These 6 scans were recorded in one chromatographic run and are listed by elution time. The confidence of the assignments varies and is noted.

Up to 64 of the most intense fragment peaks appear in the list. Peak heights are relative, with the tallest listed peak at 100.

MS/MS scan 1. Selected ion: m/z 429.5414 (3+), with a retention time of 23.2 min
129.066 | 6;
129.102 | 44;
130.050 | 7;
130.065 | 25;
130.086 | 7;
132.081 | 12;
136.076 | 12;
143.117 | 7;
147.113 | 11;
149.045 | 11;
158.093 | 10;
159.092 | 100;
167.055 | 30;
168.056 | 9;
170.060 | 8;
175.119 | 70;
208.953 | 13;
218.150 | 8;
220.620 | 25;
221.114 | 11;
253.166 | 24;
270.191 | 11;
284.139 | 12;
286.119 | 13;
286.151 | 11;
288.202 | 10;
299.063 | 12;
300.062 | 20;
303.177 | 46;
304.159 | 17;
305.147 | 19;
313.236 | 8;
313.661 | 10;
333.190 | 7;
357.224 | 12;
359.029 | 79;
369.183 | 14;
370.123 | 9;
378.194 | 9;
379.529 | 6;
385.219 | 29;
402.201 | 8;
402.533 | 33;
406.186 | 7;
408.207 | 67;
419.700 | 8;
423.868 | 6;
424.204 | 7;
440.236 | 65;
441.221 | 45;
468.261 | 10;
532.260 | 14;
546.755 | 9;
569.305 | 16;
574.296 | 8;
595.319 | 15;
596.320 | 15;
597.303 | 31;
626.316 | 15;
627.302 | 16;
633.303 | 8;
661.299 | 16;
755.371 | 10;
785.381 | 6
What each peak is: 175.119 [y1 +R], 303.177 [y2 +Q], 440.236 [y3 +H], 220.620 [y3^2], 626.316 [y4 +W], 313.661 [y4^2], 270.191 [b2 +IR], 385.219 [b3 +D], 532.260 [b4 +M[Oxidation]], 661.299 [b5 +Q[Deamidated]], 158.093 [y1-17], 286.151 [y2-17], 305.147 [y4-17^2], 253.166 [b2-17], 597.303 [b5-64], 357.224 [a3], 633.303 [a5], 408.207 [prec-64^3], 423.868 [prec-17^3], 159.092 [W immonium], 424.204 [prec-17^3 iso1]
Possible identities:
- IRDM[Oxidation]Q[Deamidated]WHQR - 99%
Calculated mass: 1285.5986 Da
Cleavages seen: 7 of 8
Organism: Homo sapiens
Neutral mass: 1285.602 Da

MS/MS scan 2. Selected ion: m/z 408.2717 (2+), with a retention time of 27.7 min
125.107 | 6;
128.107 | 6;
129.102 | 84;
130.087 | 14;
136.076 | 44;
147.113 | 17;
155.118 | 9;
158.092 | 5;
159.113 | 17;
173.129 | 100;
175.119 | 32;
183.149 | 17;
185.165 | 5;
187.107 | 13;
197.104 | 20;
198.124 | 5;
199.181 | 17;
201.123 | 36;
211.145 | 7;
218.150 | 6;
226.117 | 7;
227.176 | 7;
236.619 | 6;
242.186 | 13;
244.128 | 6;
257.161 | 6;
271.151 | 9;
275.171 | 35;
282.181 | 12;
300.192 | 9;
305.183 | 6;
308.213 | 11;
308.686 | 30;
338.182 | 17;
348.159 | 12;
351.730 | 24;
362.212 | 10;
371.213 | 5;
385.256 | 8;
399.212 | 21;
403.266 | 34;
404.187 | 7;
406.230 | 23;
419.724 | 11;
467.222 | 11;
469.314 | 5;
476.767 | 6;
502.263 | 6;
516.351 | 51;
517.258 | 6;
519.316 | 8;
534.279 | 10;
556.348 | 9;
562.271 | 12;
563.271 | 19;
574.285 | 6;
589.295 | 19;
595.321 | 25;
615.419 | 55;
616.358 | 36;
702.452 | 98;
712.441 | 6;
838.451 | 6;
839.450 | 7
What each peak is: 147.113 [y1 +K], 218.150 [y2 +A], 275.171 [y3 +G], 403.266 [y4 +K], 516.351 [y5 +L], 615.419 [y6 +V], 308.213 [y6^2], 702.452 [y7 +S], 351.730 [y7^2], 201.123 [b2 +LS], 300.192 [b3 +V], 129.102 [y1-18], 130.087 [y1-17], 257.161 [y3-18], 385.256 [y4-18], 282.181 [b3-18], 173.129 [a2], 159.113 [internal SV-28], 187.107 [internal SV], 242.186 [internal LK]
Possible identities:
- LSVLKGAK - 99%
Calculated mass: 814.5276 Da
Cleavages seen: 7 of 7
Organism: Homo sapiens
Neutral mass: 814.529 Da

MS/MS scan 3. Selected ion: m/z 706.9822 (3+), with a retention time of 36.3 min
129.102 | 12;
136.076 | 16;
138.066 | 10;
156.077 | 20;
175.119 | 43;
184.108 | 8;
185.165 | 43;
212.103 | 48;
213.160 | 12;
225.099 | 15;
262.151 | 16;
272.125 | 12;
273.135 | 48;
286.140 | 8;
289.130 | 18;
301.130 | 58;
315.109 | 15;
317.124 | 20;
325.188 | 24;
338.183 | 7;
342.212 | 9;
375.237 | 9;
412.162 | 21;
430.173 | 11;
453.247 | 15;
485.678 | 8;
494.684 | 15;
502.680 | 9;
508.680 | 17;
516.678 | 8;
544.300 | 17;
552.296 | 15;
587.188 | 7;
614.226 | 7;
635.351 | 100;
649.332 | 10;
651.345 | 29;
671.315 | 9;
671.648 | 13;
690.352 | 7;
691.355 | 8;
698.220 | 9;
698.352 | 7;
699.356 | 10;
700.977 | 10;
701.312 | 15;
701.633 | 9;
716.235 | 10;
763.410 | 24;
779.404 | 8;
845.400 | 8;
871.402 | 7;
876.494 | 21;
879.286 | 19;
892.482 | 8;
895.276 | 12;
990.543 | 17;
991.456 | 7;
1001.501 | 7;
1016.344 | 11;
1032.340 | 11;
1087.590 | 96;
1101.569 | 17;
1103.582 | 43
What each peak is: 175.119 [y1 +R], 262.151 [y2 +S], 375.237 [y3 +L], 635.351 [y5 +PY], 763.410 [y6 +Q], 876.494 [y7 +L], 990.543 [y8 +N], 1103.582 [y9 +P[Oxidation]], 552.296 [y9^2], 301.130 [b2 +HY], 430.173 [b3 +E], 879.286 [b7], 1016.344 [b8 +H], 508.680 [b8^2], 412.162 [b3-18], 273.135 [a2], 700.977 [prec-18^3], 701.312 [prec-17^3], 453.247 [internal NLQP], 136.076 [Y immonium]
Possible identities:
- HYEC[Carbamidomethyl]SSDHP[Oxidation]NLQPYLSR - 45%
- HYEC[Carbamidomethyl]SSDH[Oxidation]PNLQPYLSR - 30%
- something else - 25%
These differ only in where the modification sits.
Neutral mass: 2117.925 Da

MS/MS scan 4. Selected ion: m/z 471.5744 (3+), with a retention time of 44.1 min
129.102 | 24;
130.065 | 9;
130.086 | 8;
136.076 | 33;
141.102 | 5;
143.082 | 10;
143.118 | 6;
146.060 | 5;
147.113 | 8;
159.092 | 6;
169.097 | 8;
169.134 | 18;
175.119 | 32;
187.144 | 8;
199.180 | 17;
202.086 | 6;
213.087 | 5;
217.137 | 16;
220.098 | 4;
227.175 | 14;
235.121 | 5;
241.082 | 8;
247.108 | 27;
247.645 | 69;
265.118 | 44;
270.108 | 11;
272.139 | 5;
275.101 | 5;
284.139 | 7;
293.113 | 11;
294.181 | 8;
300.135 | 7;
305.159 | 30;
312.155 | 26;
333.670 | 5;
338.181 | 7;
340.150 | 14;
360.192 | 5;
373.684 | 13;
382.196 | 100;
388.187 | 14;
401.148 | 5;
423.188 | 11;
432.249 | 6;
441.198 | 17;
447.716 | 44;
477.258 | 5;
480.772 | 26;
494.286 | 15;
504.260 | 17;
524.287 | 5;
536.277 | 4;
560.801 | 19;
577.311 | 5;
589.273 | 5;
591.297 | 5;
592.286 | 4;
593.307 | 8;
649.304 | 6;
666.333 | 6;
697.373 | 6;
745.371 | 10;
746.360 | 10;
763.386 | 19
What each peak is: 175.119 [y1 +R], 494.286 [y3 +YR], 247.645 [y3^2], 305.159 [y4^2 +D], 666.333 [y5 +G], 333.670 [y5^2], 763.386 [y6 +P], 382.196 [y6^2], 447.716 [y7^2 +M], 504.260 [y8^2 +L], 560.801 [y9^2 +L], 293.113 [b2 +Q[Deamidated]Y], 477.258 [y3-17], 591.297 [y4-18], 592.286 [y4-17], 649.304 [y5-17], 745.371 [y6-18], 746.360 [y6-17], 373.684 [y6-17^2], 275.101 [b2-18], 388.187 [b3-18], 265.118 [a2], 199.180 [internal LL-28], 227.175 [internal LL], 270.108 [internal PGD], 401.148 [internal MPGD], 589.273 [internal PGDYR], 136.076 [Y immonium]
Possible identities:
- Q[Deamidated]YLLMPGDYRR - 98%
Calculated mass: 1411.6918 Da
Cleavages seen: 8 of 10
Organism: Homo sapiens
Neutral mass: 1411.701 Da

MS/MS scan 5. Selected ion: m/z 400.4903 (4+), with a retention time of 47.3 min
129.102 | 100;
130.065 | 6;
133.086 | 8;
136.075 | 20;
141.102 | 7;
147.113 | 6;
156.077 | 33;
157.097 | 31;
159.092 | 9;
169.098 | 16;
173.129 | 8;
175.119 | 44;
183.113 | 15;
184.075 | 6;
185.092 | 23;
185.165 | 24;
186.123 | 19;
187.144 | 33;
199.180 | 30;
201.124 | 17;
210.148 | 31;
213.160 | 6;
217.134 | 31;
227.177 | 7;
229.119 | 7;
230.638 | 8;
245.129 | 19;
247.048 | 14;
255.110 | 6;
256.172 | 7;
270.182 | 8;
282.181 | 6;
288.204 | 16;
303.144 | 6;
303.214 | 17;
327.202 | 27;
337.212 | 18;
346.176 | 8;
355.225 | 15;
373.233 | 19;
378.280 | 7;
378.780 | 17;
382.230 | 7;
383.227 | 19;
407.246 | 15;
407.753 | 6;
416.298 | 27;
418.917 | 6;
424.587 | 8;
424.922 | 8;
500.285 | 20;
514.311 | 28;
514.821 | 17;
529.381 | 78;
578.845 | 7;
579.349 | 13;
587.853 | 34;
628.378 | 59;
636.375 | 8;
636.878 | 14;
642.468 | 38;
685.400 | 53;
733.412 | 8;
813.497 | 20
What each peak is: 147.113 [y1 +K], 303.214 [y2 +R], 628.378 [y5 +PLD], 813.497 [y6 +K[Carbamidomethyl]], 407.246 [y6^2], 514.311 [y8^2 +TI], 587.853 [y9^2 +F], 636.375 [y10^2 +P], 424.587 [y10^3], 213.160 [b2 +VL], 129.102 [y1-18], 578.845 [y9-18^2], 185.165 [a2], 424.922 [y10^3 iso1]
Possible identities:
- VLDPFTIK[Carbamidomethyl]PLDRK - 55%
- VLDPFTIKPLD[Carbamidomethyl]RK - 20%
- something else - 25%
These differ only in where the modification sits.
Neutral mass: 1597.932 Da

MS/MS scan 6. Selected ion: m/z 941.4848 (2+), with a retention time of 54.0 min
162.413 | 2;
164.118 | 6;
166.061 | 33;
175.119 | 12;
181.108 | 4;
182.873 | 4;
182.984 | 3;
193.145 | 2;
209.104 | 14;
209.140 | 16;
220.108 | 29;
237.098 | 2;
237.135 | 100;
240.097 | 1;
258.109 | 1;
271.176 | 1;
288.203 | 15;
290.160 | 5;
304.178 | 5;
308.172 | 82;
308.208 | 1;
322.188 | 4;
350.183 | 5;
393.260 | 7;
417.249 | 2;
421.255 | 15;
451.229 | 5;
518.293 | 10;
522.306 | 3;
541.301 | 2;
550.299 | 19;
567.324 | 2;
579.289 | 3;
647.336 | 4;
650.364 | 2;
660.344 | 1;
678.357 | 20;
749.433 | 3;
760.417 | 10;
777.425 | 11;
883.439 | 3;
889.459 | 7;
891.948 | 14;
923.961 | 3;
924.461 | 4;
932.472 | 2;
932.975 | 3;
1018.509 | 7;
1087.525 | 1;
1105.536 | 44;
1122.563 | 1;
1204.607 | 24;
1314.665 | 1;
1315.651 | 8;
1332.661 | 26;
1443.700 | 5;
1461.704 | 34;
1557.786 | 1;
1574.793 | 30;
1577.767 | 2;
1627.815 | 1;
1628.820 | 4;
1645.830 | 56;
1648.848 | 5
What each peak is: 175.119 [y1 +R], 288.203 [y2 +L], 417.249 [y3 +Q[Deamidated]], 518.293 [y4 +T], 647.336 [y5 +E], 760.417 [y6 +L], 889.459 [y7 +E], 1018.509 [y8 +Q[Deamidated]], 1105.536 [y9 +S], 1204.607 [y10 +V], 1332.661 [y11 +Q], 1461.704 [y12 +E], 1574.793 [y13 +L], 1645.830 [y14 +A], 891.948 [y15^2 +H], 237.135 [b2 +VH], 308.172 [b3 +A], 421.255 [b4 +L], 550.299 [b5 +E], 678.357 [b6 +Q], 777.425 [b7 +V], 271.176 [y2-17], 1087.525 [y9-18], 1314.665 [y11-18], 1443.700 [y12-18], 1627.815 [y14-18], 883.439 [y15-17^2], 290.160 [b3-18], 660.344 [b6-18], 209.140 [a2], 393.260 [a4], 522.306 [a5], 650.364 [a6], 749.433 [a7], 932.472 [prec-18^2], 932.975 [prec-17^2], 181.108 [internal HA-28], 209.104 [internal HA], 240.097 [internal EQ-18], 258.109 [internal EQ], 322.188 [internal HAL], 451.229 [internal HALE]
Possible identities:
- VHALEQVSQ[Deamidated]ELETQ[Deamidated]LR - 99%
Calculated mass: 1880.9480 Da
Cleavages seen: 15 of 15
Organism: Homo sapiens
Neutral mass: 1880.955 Da

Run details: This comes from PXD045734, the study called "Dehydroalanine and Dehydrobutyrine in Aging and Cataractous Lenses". Taxonomy: Homo sapiens. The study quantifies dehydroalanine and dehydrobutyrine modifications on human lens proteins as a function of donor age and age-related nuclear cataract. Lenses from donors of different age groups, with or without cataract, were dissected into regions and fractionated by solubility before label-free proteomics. Digest: trypsin. Recorded with HCD fragmentation (instrument: Q Exactive).